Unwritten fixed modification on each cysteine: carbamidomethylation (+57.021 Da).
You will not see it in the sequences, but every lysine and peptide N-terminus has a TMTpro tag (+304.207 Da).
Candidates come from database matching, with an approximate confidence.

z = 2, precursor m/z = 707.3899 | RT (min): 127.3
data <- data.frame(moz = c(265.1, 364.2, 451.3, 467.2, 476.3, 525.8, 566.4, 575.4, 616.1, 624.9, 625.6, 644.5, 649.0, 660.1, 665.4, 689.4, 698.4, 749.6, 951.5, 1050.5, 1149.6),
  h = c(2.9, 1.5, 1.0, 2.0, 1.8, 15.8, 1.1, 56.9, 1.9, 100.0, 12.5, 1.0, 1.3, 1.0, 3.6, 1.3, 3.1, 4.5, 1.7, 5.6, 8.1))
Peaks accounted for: 265.1: y2 +VF; 364.2: y3 +V; 951.5: b6; 1050.5: b7 +V; 1149.6: b8 +V; 698.4: precursor-H2O 2+
Top hit: ATNSSWVVVF
P(correct): 90%
Competing matches: none
Modifications: only the fixed ones | Elemental formula: C60[13C]7H101N13[15N]2O18 | Matched intensity: 10% | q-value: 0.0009 | Source protein: Clathrin coat assembly protein AP180 (Snap91, Q61548) | Protein's organism: Mus musculus | Precursor neutral mass: 1412.765 Da | Cleavage: one end was not made by the enzyme

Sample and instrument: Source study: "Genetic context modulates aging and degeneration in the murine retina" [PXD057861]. The biological source of the sample is Mus musculus. Recorded for this sample: material: retina; mixed conditions: nine mouse strains at 4, 12 and 18 months, both sexes, plus pooled carrier channel. Digestion was done with trypsin. Precursors were fragmented using CID; instrument: Orbitrap Eclipse. Fragments were measured at unit resolution, so match them within 0.5 m/z.